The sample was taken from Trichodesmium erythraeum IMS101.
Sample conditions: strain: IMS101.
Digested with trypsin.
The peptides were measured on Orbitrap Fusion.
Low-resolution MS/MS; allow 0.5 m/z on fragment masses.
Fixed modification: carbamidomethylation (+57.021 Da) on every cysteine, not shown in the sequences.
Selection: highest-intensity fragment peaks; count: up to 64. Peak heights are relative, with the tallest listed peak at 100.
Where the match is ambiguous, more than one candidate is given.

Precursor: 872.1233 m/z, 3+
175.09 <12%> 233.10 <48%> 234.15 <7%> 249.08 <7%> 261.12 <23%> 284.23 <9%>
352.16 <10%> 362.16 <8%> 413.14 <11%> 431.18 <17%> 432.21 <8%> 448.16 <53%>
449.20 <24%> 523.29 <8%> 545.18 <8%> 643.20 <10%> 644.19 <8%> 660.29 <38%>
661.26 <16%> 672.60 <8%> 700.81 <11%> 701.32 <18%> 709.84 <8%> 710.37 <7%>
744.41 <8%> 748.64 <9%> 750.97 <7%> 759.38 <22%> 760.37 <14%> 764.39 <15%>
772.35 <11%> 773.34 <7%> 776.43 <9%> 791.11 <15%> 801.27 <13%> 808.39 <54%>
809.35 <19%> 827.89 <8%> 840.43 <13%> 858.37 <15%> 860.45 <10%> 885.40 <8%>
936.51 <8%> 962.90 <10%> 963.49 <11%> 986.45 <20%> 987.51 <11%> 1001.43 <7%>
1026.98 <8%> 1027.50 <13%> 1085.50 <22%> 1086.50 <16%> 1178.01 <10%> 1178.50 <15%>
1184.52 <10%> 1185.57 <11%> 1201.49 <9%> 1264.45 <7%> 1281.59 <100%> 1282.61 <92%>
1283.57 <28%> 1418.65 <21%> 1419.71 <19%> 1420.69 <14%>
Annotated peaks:
- y1, 175.09
- a2, 233.10
- b2, 261.12
- b3, 362.16
- b4-H2O or y4-NH3, 431.18
- y4, 448.16
- y6-NH3, 643.20
- y6, 660.29
- y6+i, 661.26
- y13-H2O²⁺, 700.81
- y13²⁺, 709.84
- y7, 759.38
- y7+i, 760.37
- y15-H2O²⁺ or y15-NH3²⁺, 808.39
- y8-H2O, 840.43
- y8, 858.37
- y17²⁺, 962.90
- y9, 986.45
- y9+i, 987.51
- y18²⁺, 1027.50
- y10, 1085.50
- y10+i, 1086.50
- y21²⁺, 1178.01
- b10-H2O, 1178.50
- y11, 1184.52
- y12, 1281.59
- y12+i, 1282.61
- y13, 1418.65
- y13+i, 1419.71
ID: IFTSIEYQTLHPVVQVVPDSGER, probability 0.99
Mods: none
Molecular formula: C118H184N30O37
Calculated mass: 2613.3439 Da
Bond coverage: 14 of 22
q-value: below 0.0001
Protein match: Taurine dioxygenase (Tery_3110, Q10ZT1)
Location: 193-215
Species: Trichodesmium erythraeum
Measured neutral mass: 2613.348 Da
Stretches of unproven order: I1-F2, S4-I5, Y7-L10, P18-D19, S20-E22